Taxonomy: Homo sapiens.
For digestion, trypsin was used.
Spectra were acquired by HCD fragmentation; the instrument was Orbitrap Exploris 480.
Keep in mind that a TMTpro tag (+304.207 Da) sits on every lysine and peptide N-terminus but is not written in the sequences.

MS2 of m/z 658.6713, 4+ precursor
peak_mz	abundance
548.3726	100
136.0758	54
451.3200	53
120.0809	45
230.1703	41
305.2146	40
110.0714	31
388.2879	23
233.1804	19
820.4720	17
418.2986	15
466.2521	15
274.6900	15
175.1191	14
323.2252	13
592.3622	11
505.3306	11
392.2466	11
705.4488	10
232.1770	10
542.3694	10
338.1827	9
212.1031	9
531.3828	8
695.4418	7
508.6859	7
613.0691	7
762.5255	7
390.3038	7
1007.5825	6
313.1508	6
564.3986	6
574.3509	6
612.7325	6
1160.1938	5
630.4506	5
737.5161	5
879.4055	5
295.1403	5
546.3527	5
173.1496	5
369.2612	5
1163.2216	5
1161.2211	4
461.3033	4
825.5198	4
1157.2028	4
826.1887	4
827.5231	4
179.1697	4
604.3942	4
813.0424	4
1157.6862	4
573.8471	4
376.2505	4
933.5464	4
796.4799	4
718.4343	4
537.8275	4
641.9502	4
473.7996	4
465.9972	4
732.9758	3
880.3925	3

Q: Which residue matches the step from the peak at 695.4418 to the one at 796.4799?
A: Gap 101.0381: threonine (T), residue mass 101.0477.

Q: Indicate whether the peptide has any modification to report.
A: No, nothing to report.

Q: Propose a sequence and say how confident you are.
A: KIKLQTPNTFPK - 99%

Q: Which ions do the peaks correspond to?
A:
imm F 120.0809
y2²⁺ 274.6900
TPN-H2O internal 295.1403
intact tag 305.2146
TPN internal 313.1508
b1²⁺ 369.2612
y1 451.3200
b4³⁺ 465.9972
b5³⁺ 508.6859
b6³⁺ 542.3694
y2 548.3726
b8³⁺ 612.7325
b8³⁺ isotope 613.0691
b3²⁺ 641.9502
y3 695.4418
b1 737.5161
b5²⁺ 762.5255
y4 796.4799
b6²⁺ 813.0424
y6 1007.5825